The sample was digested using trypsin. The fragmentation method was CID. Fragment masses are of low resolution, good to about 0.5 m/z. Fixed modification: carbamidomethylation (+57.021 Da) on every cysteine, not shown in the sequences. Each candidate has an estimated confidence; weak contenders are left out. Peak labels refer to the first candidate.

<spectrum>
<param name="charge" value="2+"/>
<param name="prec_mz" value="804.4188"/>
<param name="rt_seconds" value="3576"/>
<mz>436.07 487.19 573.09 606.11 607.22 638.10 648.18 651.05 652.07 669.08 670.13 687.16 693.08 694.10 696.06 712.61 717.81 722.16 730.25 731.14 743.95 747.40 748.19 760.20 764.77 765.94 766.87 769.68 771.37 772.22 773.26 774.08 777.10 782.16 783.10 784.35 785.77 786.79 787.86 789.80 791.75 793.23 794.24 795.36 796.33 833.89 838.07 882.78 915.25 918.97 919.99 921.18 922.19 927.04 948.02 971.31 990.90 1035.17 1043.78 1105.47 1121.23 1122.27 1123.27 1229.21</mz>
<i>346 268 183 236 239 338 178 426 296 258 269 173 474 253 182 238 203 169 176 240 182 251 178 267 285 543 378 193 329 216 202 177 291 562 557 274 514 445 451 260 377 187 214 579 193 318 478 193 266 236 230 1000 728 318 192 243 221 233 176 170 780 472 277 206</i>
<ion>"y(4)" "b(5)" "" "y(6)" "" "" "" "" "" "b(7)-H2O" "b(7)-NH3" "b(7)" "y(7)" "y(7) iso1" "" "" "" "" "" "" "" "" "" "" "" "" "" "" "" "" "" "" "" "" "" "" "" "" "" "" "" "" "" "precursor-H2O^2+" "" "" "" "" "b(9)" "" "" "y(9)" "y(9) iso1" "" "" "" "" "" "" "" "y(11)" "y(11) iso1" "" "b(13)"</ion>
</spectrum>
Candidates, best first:
#1 ASNTLSIIDSGIGMTK, 0.90
Elemental formula: C67H118N18O25S; Monoisotopic mass: 1606.8236 Da; Cleavages seen: 6 of 15; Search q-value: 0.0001; Residues whose order the peaks leave open: A1-L5, S6-I7, I8-D9, G11-I12, M14-K16